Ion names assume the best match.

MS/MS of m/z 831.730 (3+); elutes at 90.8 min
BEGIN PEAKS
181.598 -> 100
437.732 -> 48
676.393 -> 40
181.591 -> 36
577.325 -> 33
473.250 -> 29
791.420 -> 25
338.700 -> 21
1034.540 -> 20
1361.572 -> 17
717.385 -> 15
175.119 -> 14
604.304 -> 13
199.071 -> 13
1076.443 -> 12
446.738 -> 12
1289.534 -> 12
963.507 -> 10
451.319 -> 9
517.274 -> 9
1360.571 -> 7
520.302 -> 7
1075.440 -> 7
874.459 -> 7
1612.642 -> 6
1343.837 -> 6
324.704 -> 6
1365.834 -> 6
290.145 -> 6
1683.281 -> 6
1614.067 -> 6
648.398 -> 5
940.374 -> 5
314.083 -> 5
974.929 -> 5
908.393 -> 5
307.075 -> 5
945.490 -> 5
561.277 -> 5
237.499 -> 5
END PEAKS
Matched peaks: y1 175.119, y2 290.145, y4 517.274, y5 604.304, y6 717.385, y8 1075.440, y10 1289.534, y11 1360.571, b3 520.302, b4 577.325, b5 676.393, b6 791.420, b8 963.507, b9 1034.540, b7-H2O 874.459, b8-H2O 945.490, a5 648.398
Peptide matches:
1. [TMTpro]-GTGGVDTAAVADVY[Phospho]DISNIDR, probability 0.99
Mods: a TMTpro tag on the N-terminus and phosphorylation on Y14; Molecular formula: C96[13C]7H167N26[15N]2O41P; Theoretical neutral mass: 2492.1757 Da; Share of listed intensity explained: 39%; Backbone bonds with an ion: 14 of 20; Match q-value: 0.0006; Source protein: Creatine kinase S-type, mitochondrial (Ckmt2, Q6P8J7)

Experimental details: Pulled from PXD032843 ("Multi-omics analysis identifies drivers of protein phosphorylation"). The sample is from Mus musculus. The study asks which genetic factors drive protein phosphorylation across genetically diverse mice. Heart, kidney and liver from one male and one female mouse of each of 58 Collaborative Cross strains were profiled for proteins, phosphopeptides and transcripts. Phosphorylation QTL were mapped and mediation analysis identified kinases and other regulators. Each run is a TMT multiplex of many mice. Recorded for this sample: strain: Collaborative Cross strains (mixed in multiplex); material: heart; treatment: fasted 6 hours; extract: Fe-NTA phosphopeptide enrichment; multiplexed samples: male and female mice of 58 Collaborative Cross strains plus pooled reference. Cleavage enzyme: trypsin. Precursors were fragmented using HCD.